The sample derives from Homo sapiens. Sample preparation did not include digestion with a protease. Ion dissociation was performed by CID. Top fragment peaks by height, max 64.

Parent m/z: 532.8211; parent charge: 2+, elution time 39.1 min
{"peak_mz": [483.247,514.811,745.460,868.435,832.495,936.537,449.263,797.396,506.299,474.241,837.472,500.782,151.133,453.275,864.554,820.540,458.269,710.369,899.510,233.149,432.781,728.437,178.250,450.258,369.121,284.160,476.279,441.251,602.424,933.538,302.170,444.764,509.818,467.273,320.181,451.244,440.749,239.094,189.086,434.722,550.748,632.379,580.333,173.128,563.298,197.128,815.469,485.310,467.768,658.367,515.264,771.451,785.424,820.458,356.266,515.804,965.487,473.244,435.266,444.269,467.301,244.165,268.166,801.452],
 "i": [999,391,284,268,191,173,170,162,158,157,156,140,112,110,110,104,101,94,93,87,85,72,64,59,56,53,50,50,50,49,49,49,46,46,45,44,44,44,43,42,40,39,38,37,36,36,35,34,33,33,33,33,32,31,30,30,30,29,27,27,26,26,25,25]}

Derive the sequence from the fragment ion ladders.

In neutral form, the 2+ precursor at m/z 532.8211 has a mass of 1063.628 Da.

y series, read from the C-terminus, starting from water plus a proton (19.018):
y2 233.149: +214.131 = a mass that would fit L/I + T
y3 320.181: +87.032 = S
y5 580.333: +260.152 = a mass that would fit F + L/I
y7 837.472: +257.139 = a mass that would fit E + K, or R + T
y8 936.537: +99.065 = V
Taking the last y ion from MH+ leaves 128.10 = K

b ladder from the N-terminus, baseline proton = 1.007:
b? 356.266: +355.259 = a stretch of undetermined residues
b? 485.310: +129.044 = E
b? 632.379: +147.069 = F
b? 745.460: +113.081 = L/I
b? 832.495: +87.035 = S
b? 933.538: +101.043 = T
The last b ion falls 113.09 short of MH+ minus water, which corresponds to L/I

Between the cleavages of b 356.266 and y 837.472, by the precursor mass: 128.10 = K

KVKEFLSTL, calculated mass 1063.628 Da, is the peptide that was matched. Caveat: nothing in these steps tells L from I.

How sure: 99%
Assigned peaks: {"233.149": "y2", "302.170": "y3-H2O", "320.181": "y3", "356.266": "b3", "458.269": "b8-H2O^2+", "467.273": "b8^2+", "467.301": "b4-H2O", "485.310": "b4", "580.333": "y5", "632.379": "b5", "728.437": "b6-NH3", "745.460": "b6", "815.469": "b7-NH3", "832.495": "b7", "837.472": "y7", "933.538": "b8", "936.537": "y8"}